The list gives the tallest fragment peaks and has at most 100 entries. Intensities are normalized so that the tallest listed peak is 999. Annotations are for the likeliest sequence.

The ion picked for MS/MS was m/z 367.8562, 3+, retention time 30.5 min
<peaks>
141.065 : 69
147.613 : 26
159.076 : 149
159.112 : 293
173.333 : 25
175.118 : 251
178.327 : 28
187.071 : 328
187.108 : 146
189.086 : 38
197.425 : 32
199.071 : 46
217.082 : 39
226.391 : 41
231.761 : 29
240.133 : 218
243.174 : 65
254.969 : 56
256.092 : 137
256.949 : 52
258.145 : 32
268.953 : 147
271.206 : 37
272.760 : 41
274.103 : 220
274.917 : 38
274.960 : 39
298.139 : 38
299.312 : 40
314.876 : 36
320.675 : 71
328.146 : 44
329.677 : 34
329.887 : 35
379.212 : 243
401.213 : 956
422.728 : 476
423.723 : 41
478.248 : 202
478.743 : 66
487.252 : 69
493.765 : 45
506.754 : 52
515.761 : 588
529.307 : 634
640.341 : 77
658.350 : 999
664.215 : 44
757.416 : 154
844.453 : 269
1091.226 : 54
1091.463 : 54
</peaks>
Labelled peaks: 159.076 -> GE-CO internal, 159.112 -> SV-CO internal, 175.118 -> y1, 187.071 -> GE internal, 187.108 -> SV internal, 189.086 -> ES-CO internal, 199.071 -> ES-H2O internal, 217.082 -> ES internal, 240.133 -> EK-H2O internal, 256.092 -> GES-H2O internal, 258.145 -> EK internal, 274.103 -> GES internal, 320.675 -> y5-H2O^2, 329.677 -> y5^2, 379.212 -> y6^2, 401.213 -> y3, 422.728 -> y7^2, 478.248 -> y8-H2O^2, 487.252 -> y8^2, 506.754 -> y9-H2O^2, 515.761 -> y9^2, 529.307 -> y4, 640.341 -> y5-H2O, 658.350 -> y5, 757.416 -> y6, 844.453 -> y7
Putative peptide: AGESVEKPER [99%]
PTMs: none
Molecular formula: C45H76N14O18
Monoisotopic mass: 1100.5462 Da
Backbone bonds with an ion: 8 of 9
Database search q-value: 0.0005
From protein: DNA (cytosine-5)-methyltransferase 1 (Dnmt1, Q9Z330)
Position in protein: 211-220
Organism: Rattus norvegicus
Residues whose order the peaks leave open: P8-E9

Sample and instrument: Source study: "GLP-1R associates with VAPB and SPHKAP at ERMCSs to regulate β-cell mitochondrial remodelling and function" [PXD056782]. In terms of species, the sample is from Rattus norvegicus. Protein digestion was performed with trypsin. Fragment spectra were generated by HCD and measured on Q Exactive.